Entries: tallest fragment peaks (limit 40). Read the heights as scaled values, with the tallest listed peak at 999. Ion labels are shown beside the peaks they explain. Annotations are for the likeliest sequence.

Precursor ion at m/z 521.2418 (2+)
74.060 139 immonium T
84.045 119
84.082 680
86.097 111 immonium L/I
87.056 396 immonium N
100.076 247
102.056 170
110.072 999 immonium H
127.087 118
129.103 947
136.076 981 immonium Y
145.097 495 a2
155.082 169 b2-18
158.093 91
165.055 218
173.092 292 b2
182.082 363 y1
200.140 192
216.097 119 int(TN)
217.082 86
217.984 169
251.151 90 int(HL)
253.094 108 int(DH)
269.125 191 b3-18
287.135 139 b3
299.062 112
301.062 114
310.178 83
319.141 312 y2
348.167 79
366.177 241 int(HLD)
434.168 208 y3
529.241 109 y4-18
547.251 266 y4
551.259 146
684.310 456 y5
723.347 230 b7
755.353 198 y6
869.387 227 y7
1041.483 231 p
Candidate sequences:
1) ATNAHLDHY: 99%
Modified residues: none; Chemical formula: C45H64N14O15; Precursor error: +1.4 ppm; Intensity explained: 66%; Observed mass: 1040.469 Da; Residues the ladder does not order: A1-T2

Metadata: Organism(s): Homo sapiens. Sample conditions: extract: MHC class I immunoprecipitated peptides. Protease treatment was omitted before the peptides were measured. Spectrometer: orbitrap.